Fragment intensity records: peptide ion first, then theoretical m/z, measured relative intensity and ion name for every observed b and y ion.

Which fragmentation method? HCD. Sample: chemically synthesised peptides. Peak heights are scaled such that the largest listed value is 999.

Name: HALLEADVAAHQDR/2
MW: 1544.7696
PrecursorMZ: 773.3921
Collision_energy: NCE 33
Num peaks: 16
175.119 130 y1
209.103 999 b2
322.187 350 b3
418.204 79 y3
435.271 147 b4
555.263 102 y4
564.314 58 b5
697.338 120 y6
750.378 60 b7
796.406 383 y7
911.433 150 y8
982.470 394 y9
1111.513 439 y10
1224.597 358 y11
1337.681 597 y12
1408.718 170 y13

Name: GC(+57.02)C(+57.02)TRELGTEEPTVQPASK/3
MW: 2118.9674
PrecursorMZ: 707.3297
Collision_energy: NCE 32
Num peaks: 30
147.113 41 y1
218.059 130 b2
234.145 112 y2
305.182 28 y3
378.090 26 b3
382.644 30 b6 2+
402.235 829 y4
414.235 793 y8 2+
439.186 46 b7 2+
467.697 27 b8 2+
518.221 65 b9 2+
530.293 146 y5
582.742 61 b10 2+
622.312 8 y12 2+
629.362 167 y6
635.239 65 b5
647.264 36 b11 2+
730.409 209 y7
764.281 112 b6
827.462 999 y8
871.950 24 y16 2+
877.365 209 b7
934.387 154 b8
951.965 80 y17 2+
956.505 105 y9
1035.435 103 b9
1085.547 40 y10
1164.477 172 b10
1243.616 18 y12
1293.520 294 b11

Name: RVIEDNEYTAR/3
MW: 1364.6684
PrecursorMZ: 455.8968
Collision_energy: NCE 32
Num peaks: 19
174.106 21 y3 2+
175.119 249 y1
246.156 234 y2
249.655 9 b4 2+
255.637 24 y4 2+
256.177 168 b2
347.204 999 y3
369.261 523 b3
428.712 29 b7 2+
498.303 321 b4
510.267 769 y4
560.767 3 b9 2+
613.330 492 b5
639.310 143 y5
727.373 312 b6
753.353 26 y6
856.416 141 b7
868.380 10 y7
1019.479 3 b8

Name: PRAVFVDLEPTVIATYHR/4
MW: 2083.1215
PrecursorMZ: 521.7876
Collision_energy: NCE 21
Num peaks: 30
175.119 12 y1
286.171 50 b5 2+
335.705 60 b6 2+
353.198 196 y9 3+
380.709 15 y6 2+
393.219 236 b7 2+
424.267 59 b4
433.907 25 y11 3+
449.761 93 b8 2+
472.249 24 y12 3+
475.241 23 y3
480.767 17 y8 2+
505.272 55 y13 3+
514.282 205 b9 2+
529.293 999 y9 2+
554.295 14 y14 3+
571.335 235 b5
576.289 49 y4
593.814 180 y10 2+
613.332 15 b11 2+
647.326 64 y5
650.356 132 y11 2+
670.404 74 b6
707.870 268 y12 2+
757.404 40 y13 2+
760.410 61 y6
785.430 173 b7
898.515 49 b8
1027.557 40 b9
1057.579 23 y9